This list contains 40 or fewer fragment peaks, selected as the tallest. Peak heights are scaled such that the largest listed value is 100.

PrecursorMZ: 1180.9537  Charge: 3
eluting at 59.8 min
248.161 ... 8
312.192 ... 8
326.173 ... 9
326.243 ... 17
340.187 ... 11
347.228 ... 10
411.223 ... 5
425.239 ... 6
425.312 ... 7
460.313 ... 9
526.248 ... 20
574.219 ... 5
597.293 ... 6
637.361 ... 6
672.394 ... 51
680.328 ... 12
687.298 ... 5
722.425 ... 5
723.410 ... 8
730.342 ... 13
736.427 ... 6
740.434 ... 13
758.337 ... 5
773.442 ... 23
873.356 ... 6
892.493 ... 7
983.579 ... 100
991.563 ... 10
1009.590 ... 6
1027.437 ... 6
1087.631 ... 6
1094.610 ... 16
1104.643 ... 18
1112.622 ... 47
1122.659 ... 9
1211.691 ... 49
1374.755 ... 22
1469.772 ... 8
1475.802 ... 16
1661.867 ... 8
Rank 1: VILVNSNPATIMTDPELADATYVEPITPDIVTK
Assignment confidence: near certain
Protein match: Carbamoyl phosphate synthase large chain (carB, Q0RF81)
Residues: 44-76
Order not shown by the fragments: V1-L3, N5-N7, P8-I11, M12-D14, P15-A18, D19-A20, P25-I26, P28-D29, T32-K33
Explained peaks:
248.161 ... 8 <y2>
312.192 ... 8 <PIT internal>
326.173 ... 9 <VEP internal>
326.243 ... 17 <b3>
340.187 ... 11 <PEL internal>
347.228 ... 10 <y3>
411.223 ... 5 <PELA internal>
425.239 ... 6 <PDIV internal>
425.312 ... 7 <b4>
460.313 ... 9 <y4>
526.248 ... 20 <PELAD internal>
574.219 ... 5 <?>
597.293 ... 6 <PELADA internal>
637.361 ... 6 <PITPDI internal>
672.394 ... 51 <y6>
680.328 ... 12 <?>
687.298 ... 5 <?>
722.425 ... 5 <b7-H2O>
723.410 ... 8 <b7-NH3>
730.342 ... 13 <?>
736.427 ... 6 <?>
740.434 ... 13 <b7>
758.337 ... 5 <?>
773.442 ... 23 <y7>
873.356 ... 6 <?>
892.493 ... 7 <?>
983.579 ... 100 <y9>
991.563 ... 10 <b10-H2O>
1009.590 ... 6 <?>
1027.437 ... 6 <?>
1087.631 ... 6 <?>
1094.610 ... 16 <y10-H2O>
1104.643 ... 18 <b11-H2O>
1112.622 ... 47 <y10>
1122.659 ... 9 <b11>
1211.691 ... 49 <y11>
1374.755 ... 22 <y12>
1469.772 ... 8 <b14>
1475.802 ... 16 <y13>
1661.867 ... 8 <y15>

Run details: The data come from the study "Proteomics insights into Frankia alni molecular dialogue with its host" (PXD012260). The sample originates from Frankia alni ACN14a. Sample details: strain: ACN14a. Digestion: trypsin. Which instrument? Q Exactive.